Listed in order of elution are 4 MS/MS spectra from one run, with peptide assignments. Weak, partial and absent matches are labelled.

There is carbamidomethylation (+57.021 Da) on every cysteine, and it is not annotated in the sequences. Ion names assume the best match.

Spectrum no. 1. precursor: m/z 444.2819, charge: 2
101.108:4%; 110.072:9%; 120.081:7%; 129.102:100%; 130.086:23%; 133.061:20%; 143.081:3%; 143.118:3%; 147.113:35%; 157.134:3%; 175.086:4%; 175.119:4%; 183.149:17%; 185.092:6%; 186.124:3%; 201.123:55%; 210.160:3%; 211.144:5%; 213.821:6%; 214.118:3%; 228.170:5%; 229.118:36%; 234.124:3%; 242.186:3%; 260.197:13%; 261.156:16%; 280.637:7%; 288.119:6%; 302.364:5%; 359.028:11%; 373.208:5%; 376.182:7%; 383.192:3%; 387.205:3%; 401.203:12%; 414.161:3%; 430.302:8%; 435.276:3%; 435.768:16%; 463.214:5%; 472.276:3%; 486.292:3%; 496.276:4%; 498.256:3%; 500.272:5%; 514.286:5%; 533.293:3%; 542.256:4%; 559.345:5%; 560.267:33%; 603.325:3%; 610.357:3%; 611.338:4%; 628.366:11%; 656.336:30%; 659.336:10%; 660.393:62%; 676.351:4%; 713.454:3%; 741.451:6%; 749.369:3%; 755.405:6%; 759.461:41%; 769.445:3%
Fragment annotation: y1 (147.113) | y2 (260.197) | y4 (430.302) | y5 (559.345) | y6 (660.393) | y7 (759.461) | b2 (228.170) | b6 (628.366) | b7 (741.451) | y1-H2O (129.102) | y1-NH3 (130.086) | y2-H2O (242.186) | b2-H2O (210.160) | b2-NH3 (211.144) | b5-NH3 (498.256) | b6-H2O (610.357) | b6-NH3 (611.338) | a1 (101.108) | a7 (713.454) | prec-H2O++ (435.276) | prec-NH3++ (435.768) | int. TEG (288.119) | int. TEGL (401.203)
Sequences that fit:
1. KVTEGLIK	0.95

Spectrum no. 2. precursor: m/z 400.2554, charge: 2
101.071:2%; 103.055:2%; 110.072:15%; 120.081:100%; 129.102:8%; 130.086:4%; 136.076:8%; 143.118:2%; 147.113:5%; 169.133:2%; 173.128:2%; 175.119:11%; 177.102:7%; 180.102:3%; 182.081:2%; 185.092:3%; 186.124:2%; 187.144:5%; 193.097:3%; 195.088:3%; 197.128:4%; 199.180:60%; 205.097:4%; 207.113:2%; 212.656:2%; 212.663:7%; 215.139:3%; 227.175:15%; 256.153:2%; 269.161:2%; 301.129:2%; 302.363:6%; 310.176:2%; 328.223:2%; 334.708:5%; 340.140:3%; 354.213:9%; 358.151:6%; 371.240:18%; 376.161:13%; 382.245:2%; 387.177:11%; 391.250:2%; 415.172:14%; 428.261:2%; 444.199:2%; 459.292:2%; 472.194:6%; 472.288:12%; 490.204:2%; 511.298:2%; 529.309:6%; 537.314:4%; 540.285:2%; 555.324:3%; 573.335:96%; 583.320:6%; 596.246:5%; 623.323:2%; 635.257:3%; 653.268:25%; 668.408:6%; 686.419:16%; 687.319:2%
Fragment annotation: y1 (175.119) | y3 (371.240) | y4 (472.288) | y5 (573.335) | y6 (686.419) | b2 (227.175) | b3 (328.223) | y3-NH3 (354.213) | y5-H2O (555.324) | y6-H2O (668.408) | y6-H2O++ (334.708) | a2 (199.180) | prec-H2O++ (391.250) | int. PV-CO (169.133) | int. LT-CO (187.144) | int. PV (197.128) | int. LT (215.139)
Sequences that fit:
1. LLTTPVR	0.85

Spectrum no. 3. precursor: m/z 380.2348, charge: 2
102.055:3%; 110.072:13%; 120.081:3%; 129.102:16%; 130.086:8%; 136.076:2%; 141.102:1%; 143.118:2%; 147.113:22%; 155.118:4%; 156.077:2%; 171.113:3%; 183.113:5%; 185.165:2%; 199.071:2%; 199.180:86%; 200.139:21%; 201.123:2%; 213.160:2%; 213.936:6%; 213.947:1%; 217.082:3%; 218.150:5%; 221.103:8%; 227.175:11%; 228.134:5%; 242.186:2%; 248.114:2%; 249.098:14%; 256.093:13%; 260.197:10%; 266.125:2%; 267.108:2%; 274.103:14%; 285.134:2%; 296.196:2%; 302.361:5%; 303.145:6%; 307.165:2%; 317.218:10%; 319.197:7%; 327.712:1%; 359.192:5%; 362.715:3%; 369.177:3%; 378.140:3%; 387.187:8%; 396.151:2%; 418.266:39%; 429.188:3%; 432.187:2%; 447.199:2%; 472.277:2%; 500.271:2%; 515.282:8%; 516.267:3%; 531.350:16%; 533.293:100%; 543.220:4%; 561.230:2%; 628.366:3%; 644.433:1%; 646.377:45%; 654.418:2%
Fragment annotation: y1 (147.113) | y2 (260.197) | y3 (317.218) | y4 (418.266) | y5 (533.293) | y6 (646.377) | b2 (227.175) | b5 (500.271) | y1-H2O (129.102) | y1-NH3 (130.086) | y2-H2O (242.186) | y4-NH3++ (201.123) | y5-H2O (515.282) | y5-NH3 (516.267) | y6-H2O (628.366) | a2 (199.180) | a5 (472.277) | int. GL-CO (143.118) | int. GL (171.113) | int. DT-H2O (199.071) | int. DT (217.082) | int. DTG-H2O (256.093) | int. DTG (274.103) | int. IDTG (387.187)
Sequences that fit:
1. LIDTGLK	0.95

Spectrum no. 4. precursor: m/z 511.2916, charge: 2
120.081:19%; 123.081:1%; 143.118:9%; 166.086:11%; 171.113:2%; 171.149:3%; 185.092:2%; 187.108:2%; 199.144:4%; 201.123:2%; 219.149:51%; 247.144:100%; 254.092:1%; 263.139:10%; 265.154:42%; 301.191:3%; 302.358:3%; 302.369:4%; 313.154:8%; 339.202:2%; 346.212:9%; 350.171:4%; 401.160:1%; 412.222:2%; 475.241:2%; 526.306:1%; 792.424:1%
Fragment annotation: nothing assigned
Sequences that fit: none found

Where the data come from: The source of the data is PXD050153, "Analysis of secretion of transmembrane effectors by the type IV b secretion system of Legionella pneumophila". Sample organism: Legionella pneumophila. Protease for the digest: trypsin. Note that the data were acquired on Q Exactive with HCD fragmentation.